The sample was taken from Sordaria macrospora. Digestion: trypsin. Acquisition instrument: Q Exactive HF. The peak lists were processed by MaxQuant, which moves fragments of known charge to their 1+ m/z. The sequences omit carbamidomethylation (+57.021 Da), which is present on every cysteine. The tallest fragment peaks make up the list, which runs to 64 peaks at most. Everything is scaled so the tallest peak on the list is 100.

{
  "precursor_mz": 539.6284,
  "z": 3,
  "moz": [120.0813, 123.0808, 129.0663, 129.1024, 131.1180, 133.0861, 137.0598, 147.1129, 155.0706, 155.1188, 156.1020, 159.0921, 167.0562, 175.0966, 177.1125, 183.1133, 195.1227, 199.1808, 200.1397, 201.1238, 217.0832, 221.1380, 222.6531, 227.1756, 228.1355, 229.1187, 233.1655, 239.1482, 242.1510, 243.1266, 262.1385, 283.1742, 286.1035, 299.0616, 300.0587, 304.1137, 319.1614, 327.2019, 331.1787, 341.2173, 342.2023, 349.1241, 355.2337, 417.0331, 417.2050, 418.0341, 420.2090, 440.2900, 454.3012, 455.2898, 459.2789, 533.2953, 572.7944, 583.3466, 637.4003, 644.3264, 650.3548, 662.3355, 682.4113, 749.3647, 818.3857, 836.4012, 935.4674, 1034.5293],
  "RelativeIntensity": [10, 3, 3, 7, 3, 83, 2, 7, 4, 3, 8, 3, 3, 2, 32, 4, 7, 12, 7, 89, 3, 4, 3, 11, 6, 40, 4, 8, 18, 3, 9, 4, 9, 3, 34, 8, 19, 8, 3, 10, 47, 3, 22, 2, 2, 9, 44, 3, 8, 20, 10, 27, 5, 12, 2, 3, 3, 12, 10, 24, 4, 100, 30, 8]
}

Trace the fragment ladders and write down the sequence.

Converting the precursor at m/z 539.6284 (3+) to neutral mass gives 1615.863 Da.

Stepping through the y ions from the C-terminus, beginning from water plus a proton (19.018):
y1 147.1129: +128.0951 = K
y2 262.1385: +115.0256 = D
y3 319.1614: +57.0229 = G
y4 420.2090: +101.0476 = T
y5 533.2953: +113.0863 = L/I
y6 662.3355: +129.0402 = E
y7 749.3647: +87.0292 = S
y8 836.4012: +87.0365 = S
y9 935.4674: +99.0662 = V
y10 1034.5293: +99.0619 = V
The gap from the last y ion to the whole peptide (MH+) is 582.34, which corresponds to a stretch of undetermined residues

The b-ion series, read from the N-terminus, with a start of 1.007 (one proton):
b2 229.1187: +228.1114 = a gap, perhaps D + L/I, or E + V, or M + P
b3 342.2023: +113.0836 = L/I
b4 455.2898: +113.0875 = L/I
b5 583.3466: +128.0568 = Q
b6 682.4113: +99.0647 = V

So far the sequence reads (228.1114 Da)LLQVVSSELTGDK, with masses in place of the unread parts. L stands for leucine or isoleucine, which have the same mass.

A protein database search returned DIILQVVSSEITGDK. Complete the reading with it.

228.1114 Da is DI, whose residues add up to 228.111.
Its calculated mass is 1615.867 Da, and the precursor gives 1615.863.

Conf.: firm
Annotation: 129.1024 is y1-H2O | 147.1129 is y1 | 199.1808 is internal II-CO | 200.1397 is internal QV-CO | 201.1238 is a2 | 217.0832 is internal SE | 227.1756 is internal II | 228.1355 is internal QV | 229.1187 is b2 | 242.1510 is internal LQ | 262.1385 is y2 | 286.1035 is internal SSE-H2O | 304.1137 is internal SSE | 319.1614 is y3 | 327.2019 is internal QVV | 341.2173 is internal LQV | 342.2023 is b3 | 355.2337 is internal ILQ | 420.2090 is y4 | 440.2900 is internal LQVV | 454.3012 is internal ILQV | 455.2898 is b4 | 533.2953 is y5 | 572.7944 is y11-H2O^2 | 583.3466 is b5 | 644.3264 is y6-H2O | 662.3355 is y6 | 682.4113 is b6 | 749.3647 is y7 | 818.3857 is y8-H2O | 836.4012 is y8 | 935.4674 is y9 | 1034.5293 is y10